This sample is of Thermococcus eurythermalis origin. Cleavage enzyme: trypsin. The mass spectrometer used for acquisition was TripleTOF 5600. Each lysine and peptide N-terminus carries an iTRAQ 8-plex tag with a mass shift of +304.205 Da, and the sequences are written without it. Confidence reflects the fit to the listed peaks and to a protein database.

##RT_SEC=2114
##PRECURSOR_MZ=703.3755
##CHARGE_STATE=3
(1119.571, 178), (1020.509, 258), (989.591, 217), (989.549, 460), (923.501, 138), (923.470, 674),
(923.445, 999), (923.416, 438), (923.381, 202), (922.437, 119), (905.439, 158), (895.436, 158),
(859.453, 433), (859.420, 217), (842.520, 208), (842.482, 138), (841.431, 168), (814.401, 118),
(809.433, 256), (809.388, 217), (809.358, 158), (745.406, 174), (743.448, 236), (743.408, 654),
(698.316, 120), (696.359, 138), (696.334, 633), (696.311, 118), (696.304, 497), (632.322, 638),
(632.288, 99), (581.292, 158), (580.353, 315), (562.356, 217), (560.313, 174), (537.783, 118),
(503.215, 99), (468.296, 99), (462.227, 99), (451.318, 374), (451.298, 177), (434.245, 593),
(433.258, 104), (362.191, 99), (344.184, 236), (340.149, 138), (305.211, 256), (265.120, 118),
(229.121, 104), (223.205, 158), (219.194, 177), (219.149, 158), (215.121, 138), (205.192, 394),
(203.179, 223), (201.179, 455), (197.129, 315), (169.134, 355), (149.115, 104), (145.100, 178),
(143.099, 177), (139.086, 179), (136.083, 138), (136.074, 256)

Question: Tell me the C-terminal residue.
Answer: Lysine, written K.

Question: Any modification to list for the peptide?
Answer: Yes, the peptide has oxidation on M2.

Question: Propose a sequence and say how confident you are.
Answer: EM(+15.99)DLNPVFVYEK
Est. probability: 0.99

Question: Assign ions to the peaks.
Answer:
  451.318 y1
  580.353 y2
  743.408 y3
  842.482 y4
  989.549 y5
  434.245 b1
  581.292 b2
  696.311 b3
  809.388 b4
  923.445 b5
  1020.509 b6
  1119.571 b7
  562.356 y2-H2O
  632.322 b3-CH4SO
  745.406 b4-CH4SO
  905.439 b5-H2O
  895.436 a5
  136.074 Y immonium
  305.211 tag ion

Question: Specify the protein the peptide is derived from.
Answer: acetate--CoA ligase (ADP-forming) (TEU_11165, A0A097QWM3), residues 210 to 221.